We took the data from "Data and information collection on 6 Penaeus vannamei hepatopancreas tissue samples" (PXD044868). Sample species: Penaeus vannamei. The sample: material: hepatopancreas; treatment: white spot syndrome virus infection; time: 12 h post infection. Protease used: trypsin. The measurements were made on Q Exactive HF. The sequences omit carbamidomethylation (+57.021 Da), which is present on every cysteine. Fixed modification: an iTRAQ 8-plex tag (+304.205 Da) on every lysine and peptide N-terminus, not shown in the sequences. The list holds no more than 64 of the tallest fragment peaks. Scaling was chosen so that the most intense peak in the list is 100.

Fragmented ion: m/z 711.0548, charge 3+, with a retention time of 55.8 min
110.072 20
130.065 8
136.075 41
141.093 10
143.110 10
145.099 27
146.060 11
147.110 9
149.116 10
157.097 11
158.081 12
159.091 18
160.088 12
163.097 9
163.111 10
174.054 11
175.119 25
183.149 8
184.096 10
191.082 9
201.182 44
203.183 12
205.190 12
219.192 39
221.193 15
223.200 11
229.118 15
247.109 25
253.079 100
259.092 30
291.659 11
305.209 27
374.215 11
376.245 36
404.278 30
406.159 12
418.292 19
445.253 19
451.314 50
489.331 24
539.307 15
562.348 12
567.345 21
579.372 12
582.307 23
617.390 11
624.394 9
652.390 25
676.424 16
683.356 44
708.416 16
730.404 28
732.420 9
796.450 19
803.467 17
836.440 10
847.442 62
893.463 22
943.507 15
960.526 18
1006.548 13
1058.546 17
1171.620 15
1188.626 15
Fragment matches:
y1 +R 175.119
y3 +QA 374.215
y4 +A 445.253
y5 +H 582.307
y5^2 291.659
y6 +T 683.356
y7 +I 796.450
y8 +F 943.507
y9 +D 1058.546
y10 +L 1171.620
b1 +A 376.245
b2 +L 489.331
b3 +Q 617.390
b4 +D 732.420
b5 +D 847.442
b6 +I 960.526
b8 +LD 1188.626
immonium H 110.072
intact tag 305.209
Interpretation: ALQDDILDFITHAQAR (0.99)
Modified residues: only the fixed ones
Protein's organism: Penaeus vannamei
Order not shown by the fragments: Q14-A15